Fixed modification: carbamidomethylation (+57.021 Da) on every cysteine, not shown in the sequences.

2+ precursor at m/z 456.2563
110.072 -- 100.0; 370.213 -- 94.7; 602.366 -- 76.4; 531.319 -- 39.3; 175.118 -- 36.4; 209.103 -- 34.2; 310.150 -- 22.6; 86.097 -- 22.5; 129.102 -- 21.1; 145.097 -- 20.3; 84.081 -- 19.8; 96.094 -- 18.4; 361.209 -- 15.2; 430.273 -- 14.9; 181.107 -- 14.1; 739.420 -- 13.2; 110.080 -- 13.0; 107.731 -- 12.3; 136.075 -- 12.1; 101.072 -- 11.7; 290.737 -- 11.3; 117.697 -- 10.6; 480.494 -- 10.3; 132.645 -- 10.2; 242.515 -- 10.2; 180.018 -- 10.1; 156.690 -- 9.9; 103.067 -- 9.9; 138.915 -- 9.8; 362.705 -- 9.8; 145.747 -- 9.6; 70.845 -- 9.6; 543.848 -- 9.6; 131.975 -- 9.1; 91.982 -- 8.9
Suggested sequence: TAHATGVVR
Estimated confidence: high, 99%
PTMs: none
Chemical formula: C38H66N14O12
Theoretical neutral mass: 910.4985 Da
Error: -0.5 ppm
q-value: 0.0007
Protein match: Reticulon-like protein (ASPBRDRAFT_73790, A0A1L9UNV0)
Residues: 238-246
Protein's organism: Aspergillus brasiliensis
Measured neutral mass: 910.498 Da
Order taken from the database: T1-A2, G6-V8
Fragment annotation: 110.072 immonium H | 145.097 a2 | 175.118 y1 | 181.107 AH-CO internal | 209.103 AH internal | 310.150 b3 | 361.209 y7-H2O++ | 370.213 y7++ | 430.273 y4 | 531.319 y5 | 602.366 y6 | 739.420 y7

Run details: The origin of the sample is Aspergillus brasiliensis CBS 101740. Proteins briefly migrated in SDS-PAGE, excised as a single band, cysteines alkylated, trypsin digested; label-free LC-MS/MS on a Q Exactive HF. The sample: strain: CBS 101740; material: conidia; treatment: pulsed light; dose: 1.24 J/cm2. Protease for the digest: trypsin. Data acquired on Q Exactive HF.